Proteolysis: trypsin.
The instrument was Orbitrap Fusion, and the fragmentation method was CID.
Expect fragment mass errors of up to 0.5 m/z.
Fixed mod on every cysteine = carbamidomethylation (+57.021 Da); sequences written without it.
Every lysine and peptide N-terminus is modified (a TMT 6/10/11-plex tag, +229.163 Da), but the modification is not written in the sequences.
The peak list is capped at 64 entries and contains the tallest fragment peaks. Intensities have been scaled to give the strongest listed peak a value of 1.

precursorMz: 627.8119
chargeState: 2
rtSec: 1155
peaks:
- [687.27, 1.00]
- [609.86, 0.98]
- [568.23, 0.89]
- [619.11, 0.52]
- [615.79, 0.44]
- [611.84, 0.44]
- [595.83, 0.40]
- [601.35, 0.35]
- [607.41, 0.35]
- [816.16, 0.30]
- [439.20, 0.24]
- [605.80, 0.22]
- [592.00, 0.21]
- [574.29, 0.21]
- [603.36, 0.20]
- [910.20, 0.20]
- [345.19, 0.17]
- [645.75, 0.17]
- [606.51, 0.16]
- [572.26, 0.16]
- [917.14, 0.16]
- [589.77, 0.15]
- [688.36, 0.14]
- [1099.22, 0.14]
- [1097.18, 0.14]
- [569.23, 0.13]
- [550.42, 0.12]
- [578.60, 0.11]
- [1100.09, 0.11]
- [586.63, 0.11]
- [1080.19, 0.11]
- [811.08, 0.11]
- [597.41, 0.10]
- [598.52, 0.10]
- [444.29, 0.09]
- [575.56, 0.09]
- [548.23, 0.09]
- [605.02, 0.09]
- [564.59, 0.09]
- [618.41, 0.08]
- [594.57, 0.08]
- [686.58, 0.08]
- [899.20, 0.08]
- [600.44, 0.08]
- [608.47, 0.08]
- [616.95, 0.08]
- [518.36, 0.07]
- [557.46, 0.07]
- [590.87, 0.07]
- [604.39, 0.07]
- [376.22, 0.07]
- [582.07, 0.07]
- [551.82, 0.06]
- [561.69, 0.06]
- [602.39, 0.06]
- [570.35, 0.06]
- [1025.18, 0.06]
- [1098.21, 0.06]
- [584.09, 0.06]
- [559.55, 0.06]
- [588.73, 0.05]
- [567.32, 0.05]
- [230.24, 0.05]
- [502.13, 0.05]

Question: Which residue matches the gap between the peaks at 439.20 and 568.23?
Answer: That is a gap of 129.03, so it matches glutamate (E) (residue mass 129.04).

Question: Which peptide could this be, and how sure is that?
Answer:
1. DVQDETYR [confident]

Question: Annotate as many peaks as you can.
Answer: y3 = 439.20, y4 = 568.23, b1 = 345.19, b2 = 444.29, b3 = 572.26, b4 = 687.27, precursor-18^2 = 619.11, y4 iso1 = 569.23, b4 iso1 = 688.36

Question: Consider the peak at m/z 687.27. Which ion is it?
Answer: It is b4 at m/z 687.27: the first 4 residues (DVQD), charge 1+.